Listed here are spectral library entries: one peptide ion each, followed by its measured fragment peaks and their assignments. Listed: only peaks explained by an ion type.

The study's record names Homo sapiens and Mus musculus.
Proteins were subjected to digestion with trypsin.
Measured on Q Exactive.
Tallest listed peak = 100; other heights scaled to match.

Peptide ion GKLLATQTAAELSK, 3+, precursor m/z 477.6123
101.071  28 [imm Q]; 102.055  8 [imm E]; 129.102  100 [y1-H2O]; 130.086  7 [y1-NH3]; 145.097  9 [internal AT-CO]; 147.113  20 [y1]
155.082  6 [internal AT-H2O]; 173.092  17 [internal AT]; 186.123  39 [b2]; 199.180  20 [internal LL-CO]; 201.087  15 [internal AE]; 212.102  9 [internal TQ-H2O]
227.175  11 [internal LL]; 230.114  7 [internal TQ]; 233.165  11 [b5-H2O(2+)]; 234.144  37 [y2]; 244.129  7 [internal TAA]; 272.124  7 [internal AAE]
281.196  14 [b3-H2O]; 299.208  13 [b3]; 347.230  27 [y3]; 373.170  7 [internal TAAE]; 384.294  9 [a4]; 385.209  6 [internal AAEL]
412.290  20 [b4]; 415.223  6 [y8-H2O(2+)]; 455.334  6 [a5]; 458.259  11 [y4-H2O]; 465.748  6 [y9-H2O(2+)]; 483.330  19 [b5]
547.309  53 [y5]; 566.361  16 [b6-H2O]; 584.379  9 [b6]; 618.344  39 [y6]; 712.438  7 [b7]; 719.393  48 [y7]
830.421  11 [y8-NH3]
ID confidence: confident, 99%